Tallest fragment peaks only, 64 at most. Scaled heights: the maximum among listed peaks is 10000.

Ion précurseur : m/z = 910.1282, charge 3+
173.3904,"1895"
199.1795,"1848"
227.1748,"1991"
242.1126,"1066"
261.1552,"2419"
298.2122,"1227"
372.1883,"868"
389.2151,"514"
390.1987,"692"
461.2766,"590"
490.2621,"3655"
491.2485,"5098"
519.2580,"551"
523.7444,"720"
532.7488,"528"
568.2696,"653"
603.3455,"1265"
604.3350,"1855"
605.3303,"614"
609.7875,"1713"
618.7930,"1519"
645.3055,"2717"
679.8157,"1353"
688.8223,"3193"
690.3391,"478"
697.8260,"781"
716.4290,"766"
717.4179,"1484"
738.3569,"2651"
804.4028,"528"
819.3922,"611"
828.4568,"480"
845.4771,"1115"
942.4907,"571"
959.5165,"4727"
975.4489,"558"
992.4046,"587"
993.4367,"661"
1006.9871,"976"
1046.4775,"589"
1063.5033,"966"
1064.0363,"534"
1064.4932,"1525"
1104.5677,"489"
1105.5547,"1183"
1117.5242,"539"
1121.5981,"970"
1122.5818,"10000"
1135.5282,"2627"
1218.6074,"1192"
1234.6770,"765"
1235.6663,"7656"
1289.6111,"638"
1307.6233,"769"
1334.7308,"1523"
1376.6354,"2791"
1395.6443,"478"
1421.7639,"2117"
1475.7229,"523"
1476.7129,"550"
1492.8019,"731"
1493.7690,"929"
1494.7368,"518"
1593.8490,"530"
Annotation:
* 261.1552 = y2
* 389.2151 = y3
* 490.2621 = y4
* 603.3455 = y5
* 716.4290 = y6
* 845.4771 = y7
* 959.5165 = y8
* 1122.5818 = y9
* 1235.6663 = y10
* 1334.7308 = y11
* 1421.7639 = y12
* 1492.8019 = y13
* 1593.8490 = y14
* 227.1748 = b2
* 298.2122 = b3
* 461.2766 = b4
* 690.3391 = b6
* 819.3922 = b7
* 1064.4932 = b10
* 1135.5282 = b11
* 1307.6233 = b13
* 372.1883 = y3-NH3
* 828.4568 = y7-NH3
* 942.4907 = y8-NH3
* 1104.5677 = y9-H2O
* 1105.5547 = y9-NH3
* 975.4489 = b9-H2O
* 1046.4775 = b10-H2O
* 1117.5242 = b11-H2O
* 1289.6111 = b13-H2O
* 1376.6354 = b14-H2O
* 199.1795 = a2
Assignment: LIAYNDQ[+0.9840]SSAATASVLYNQ[+0.9840]LITQNK
Confidence: 50%
Lower-ranked matches: LIAYNDQ[+0.9840]SSAATASVLYNQLITQ[+0.9840]NK (35%); LIAYN[+0.9840]DQSSAATASVLYNQ[+0.9840]LITQNK (5%)
Protein's organism: Ferrimicrobium acidiphilum
Observed mass: 2727.363 Da

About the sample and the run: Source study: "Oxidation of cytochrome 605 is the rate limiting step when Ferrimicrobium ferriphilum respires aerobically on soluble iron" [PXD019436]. Sample organism: Ferrimicrobium acidiphilum DSM 19497. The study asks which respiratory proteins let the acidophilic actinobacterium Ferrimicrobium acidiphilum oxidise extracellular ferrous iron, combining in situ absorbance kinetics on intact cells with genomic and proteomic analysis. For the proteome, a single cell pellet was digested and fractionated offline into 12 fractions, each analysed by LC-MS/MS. Proteolysis: trypsin. Measured on Orbitrap Fusion (HCD).